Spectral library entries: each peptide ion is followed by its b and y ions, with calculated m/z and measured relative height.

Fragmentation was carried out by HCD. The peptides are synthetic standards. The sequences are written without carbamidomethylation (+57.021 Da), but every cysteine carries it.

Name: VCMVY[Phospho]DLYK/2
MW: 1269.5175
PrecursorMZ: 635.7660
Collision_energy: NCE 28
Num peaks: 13
147.1128 50 y(1)+
260.1064 440 b(2)+
310.1761 50 y(2)+
391.1468 100 b(3)+
423.2602 50 y(3)+
440.6963 30 y(6)++
506.2165 30 y(7)++
538.2871 40 y(4)+
586.2318 290 y(8)++
781.3168 260 y(5)+
880.3852 470 y(6)+
1011.4257 999 y(7)+
1171.4563 100 y(8)+

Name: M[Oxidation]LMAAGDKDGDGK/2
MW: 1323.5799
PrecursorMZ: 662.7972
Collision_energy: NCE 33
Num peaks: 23
147.1128 160 y(1)+
204.1343 579 y(2)+
261.1267 999 b(2)+
319.1612 100 y(3)+
376.1827 310 y(4)+
392.1672 849 b(3)+
396.1801 30 y(8)++
431.6987 60 y(9)++
463.2043 150 b(4)+
467.2173 120 y(10)++
491.2096 260 y(5)+
532.7375 320 y(11)++
534.2415 50 b(5)+
589.2795 40 y(12)++
619.3046 290 y(6)+
734.3315 130 y(7)+
791.3530 549 y(8)+
862.3901 679 y(9)+
933.4272 819 y(10)+
949.4117 110 b(9)+
1064.4677 729 y(11)+
1121.4602 120 b(11)+
1177.5518 80 y(12)+

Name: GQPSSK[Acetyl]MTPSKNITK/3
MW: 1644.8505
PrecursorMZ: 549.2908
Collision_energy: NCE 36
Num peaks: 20
147.1128 230 y(1)+
186.0873 669 b(2)+
248.1605 350 y(2)+
361.2445 30 y(3)+
394.2372 170 y(7)++
444.7611 20 y(8)++
475.2875 160 y(4)+
510.2813 30 y(9)++
595.3341 100 y(10)++
603.3824 100 y(5)+
638.8501 220 y(11)++
682.3661 410 y(12)++
690.4145 140 y(6)+
730.8925 759 y(13)++
787.4672 999 y(7)+
888.5149 410 y(8)+
1019.5554 390 y(9)+
1189.6609 80 y(10)+
1276.6930 110 y(11)+
1363.7250 130 y(12)+

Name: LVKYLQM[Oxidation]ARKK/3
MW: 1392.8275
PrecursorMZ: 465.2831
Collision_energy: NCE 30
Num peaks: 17
147.1128 40 y(1)+
213.1598 140 b(2)+
275.2078 10 y(2)+
373.2340 40 b(6)++
389.2236 90 y(6)++
431.3089 10 y(3)+
445.7657 80 y(7)++
502.3460 40 y(4)+
504.3181 20 b(4)+
527.2973 420 y(8)++
591.3448 999 y(9)++
624.3683 40 b(10)++
640.8790 280 y(10)++
649.3814 40 y(5)+
777.4399 40 y(6)+
890.5240 50 y(7)+
1053.5874 30 y(8)+

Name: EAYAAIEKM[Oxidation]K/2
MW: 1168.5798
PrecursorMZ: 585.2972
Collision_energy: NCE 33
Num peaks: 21
147.1128 155 y(1)+
201.0870 689 b(2)+
294.1482 295 y(2)+
332.6885 28 y(5)++
364.1503 450 b(3)+
368.2071 169 y(6)++
403.7257 310 y(7)++
422.2432 380 y(3)+
435.1874 183 b(4)+
485.2573 816 y(8)++
506.2245 155 b(5)+
520.7759 253 y(9)++
551.2858 506 y(4)+
619.3086 56 b(6)+
664.3698 647 y(5)+
735.4069 999 y(6)+
748.3512 28 b(7)+
806.4440 802 y(7)+
969.5074 324 y(8)+
1023.4816 42 b(9)+
1040.5444 28 y(9)+

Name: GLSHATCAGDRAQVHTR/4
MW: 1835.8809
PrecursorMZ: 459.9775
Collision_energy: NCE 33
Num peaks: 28
171.1128 170 b(2)+
175.1190 250 y(1)+
198.1055 60 b(4)++
207.1164 110 y(3)++
258.1448 20 b(3)+
276.1666 250 y(2)+
289.8351 20 y(7)+++
328.1774 20 y(8)+++
347.1846 30 y(9)+++
395.2037 70 b(4)+
413.2256 340 y(3)+
424.2072 80 y(11)+++
434.2490 270 y(7)++
457.8897 50 y(12)+++
466.2408 90 b(5)+
491.7625 140 y(8)++
520.2732 999 y(9)++
527.2551 350 y(14)+++
555.7917 959 y(10)++
567.2885 90 b(6)+
635.8071 579 y(11)++
640.3525 30 y(5)+
663.3044 80 b(13)++
686.3309 509 y(12)++
711.3896 90 y(6)+
712.8386 100 b(14)++
721.8495 959 y(13)++
727.3192 60 b(7)+